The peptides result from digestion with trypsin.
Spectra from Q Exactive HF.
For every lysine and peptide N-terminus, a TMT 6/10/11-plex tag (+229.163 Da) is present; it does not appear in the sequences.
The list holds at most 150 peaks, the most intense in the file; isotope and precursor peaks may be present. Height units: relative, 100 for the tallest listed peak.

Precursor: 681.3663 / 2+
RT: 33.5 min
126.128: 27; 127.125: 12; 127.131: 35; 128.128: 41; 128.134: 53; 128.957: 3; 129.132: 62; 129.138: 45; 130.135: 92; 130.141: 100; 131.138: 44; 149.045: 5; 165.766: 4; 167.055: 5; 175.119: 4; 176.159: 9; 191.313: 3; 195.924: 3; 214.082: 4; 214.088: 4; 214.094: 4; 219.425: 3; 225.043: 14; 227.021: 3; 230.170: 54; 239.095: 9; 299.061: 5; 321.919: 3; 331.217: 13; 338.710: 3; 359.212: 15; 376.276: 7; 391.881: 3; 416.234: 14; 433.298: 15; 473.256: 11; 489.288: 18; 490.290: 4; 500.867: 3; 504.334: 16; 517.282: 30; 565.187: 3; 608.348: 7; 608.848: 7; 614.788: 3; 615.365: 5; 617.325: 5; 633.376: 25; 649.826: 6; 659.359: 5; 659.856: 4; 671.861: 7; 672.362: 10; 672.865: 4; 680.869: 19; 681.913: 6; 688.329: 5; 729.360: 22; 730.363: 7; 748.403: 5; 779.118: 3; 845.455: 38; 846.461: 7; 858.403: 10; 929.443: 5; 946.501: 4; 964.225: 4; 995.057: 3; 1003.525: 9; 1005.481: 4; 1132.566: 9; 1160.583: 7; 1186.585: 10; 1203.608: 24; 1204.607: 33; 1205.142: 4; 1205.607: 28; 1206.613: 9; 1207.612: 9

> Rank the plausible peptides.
{"EGTPDEAGK": 0.99}

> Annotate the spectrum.
126.128 [reporter ion]; 127.125 [reporter ion]; 127.131 [reporter ion]; 128.128 [reporter ion]; 128.134 [reporter ion]; 129.132 [reporter ion]; 129.138 [reporter ion]; 130.135 [reporter ion]; 130.141 [reporter ion]; 131.138 [reporter ion]; 230.170 [intact tag]; 331.217 [a1]; 359.212 [b1]; 376.276 [y1]; 416.234 [b2]; 433.298 [y2]; 489.288 [a3]; 490.290 [a3 iso1]; 504.334 [y3]; 517.282 [b3]; 615.365 [y4-H2O]; 633.376 [y4]; 672.362 [p-H2O 2+]; 672.865 [p-H2O 2+ iso1]; 729.360 [b5]; 730.363 [b5 iso1]; 748.403 [y5]; 845.455 [y6]; 846.461 [y6 iso1]; 858.403 [b6]; 929.443 [b7]; 946.501 [y7]; 1003.525 [y8]